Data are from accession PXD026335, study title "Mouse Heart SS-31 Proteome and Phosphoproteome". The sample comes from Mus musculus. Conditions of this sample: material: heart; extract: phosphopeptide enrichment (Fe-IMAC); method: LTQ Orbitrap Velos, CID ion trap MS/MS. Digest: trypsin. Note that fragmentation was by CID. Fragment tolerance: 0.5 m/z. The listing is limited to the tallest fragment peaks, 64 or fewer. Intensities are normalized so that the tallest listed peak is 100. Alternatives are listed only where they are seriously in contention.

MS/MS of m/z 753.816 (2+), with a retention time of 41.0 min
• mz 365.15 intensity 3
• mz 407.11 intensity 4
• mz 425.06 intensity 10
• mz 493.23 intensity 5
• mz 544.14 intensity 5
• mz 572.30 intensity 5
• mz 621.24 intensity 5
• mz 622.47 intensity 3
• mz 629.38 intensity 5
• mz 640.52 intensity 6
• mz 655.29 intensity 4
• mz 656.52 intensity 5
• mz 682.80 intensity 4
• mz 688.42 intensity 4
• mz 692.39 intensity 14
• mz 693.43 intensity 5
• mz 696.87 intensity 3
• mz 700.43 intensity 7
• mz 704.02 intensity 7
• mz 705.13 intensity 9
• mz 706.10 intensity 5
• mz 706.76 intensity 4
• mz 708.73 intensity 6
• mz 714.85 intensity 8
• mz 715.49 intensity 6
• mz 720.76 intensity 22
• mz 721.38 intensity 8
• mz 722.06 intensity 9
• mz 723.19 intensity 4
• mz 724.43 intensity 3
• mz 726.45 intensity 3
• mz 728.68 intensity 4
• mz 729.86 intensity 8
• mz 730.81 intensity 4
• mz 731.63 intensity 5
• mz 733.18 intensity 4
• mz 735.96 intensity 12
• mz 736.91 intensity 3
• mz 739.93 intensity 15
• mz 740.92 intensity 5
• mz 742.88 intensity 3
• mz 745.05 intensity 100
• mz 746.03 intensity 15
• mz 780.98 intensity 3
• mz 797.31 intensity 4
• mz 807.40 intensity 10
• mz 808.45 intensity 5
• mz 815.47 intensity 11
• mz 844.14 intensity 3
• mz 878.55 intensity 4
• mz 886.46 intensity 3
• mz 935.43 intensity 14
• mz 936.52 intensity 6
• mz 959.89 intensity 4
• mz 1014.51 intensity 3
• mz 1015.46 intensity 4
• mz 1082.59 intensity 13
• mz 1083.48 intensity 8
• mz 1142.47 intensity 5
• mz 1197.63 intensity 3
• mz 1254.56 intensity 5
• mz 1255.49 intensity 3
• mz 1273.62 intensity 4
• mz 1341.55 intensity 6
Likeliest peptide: [+27.9949]-HSGDFGADAQGAMSK, probability 85%
Formula: C61H91N19O24S | Share of listed intensity explained: 54% | From protein: Myoglobin (Mb, P04247) | Protein positions: 120-134
Labelled peaks:
365.15 y(3)+
493.23 y(5)+
621.24 y(6)+
692.39 y(7)+
807.40 y(8)+
878.55 y(9)+
935.43 y(10)+
1082.59 y(11)+
1197.63 y(12)+
1254.56 y(13)+
1341.55 y(14)+
425.06 b(4)+
572.30 b(5)+
629.38 b(6)+
700.43 b(7)+
815.47 b(8)+
886.46 b(9)+
1014.51 b(10)+
1142.47 b(12)+
1273.62 b(13)+
407.11 b(4)-H2O+
797.31 b(8)-H2O+
745.05 precursor-H2O++
693.43 y(7)+ isotope
808.45 y(8)+ isotope
936.52 y(10)+ isotope
1083.48 y(11)+ isotope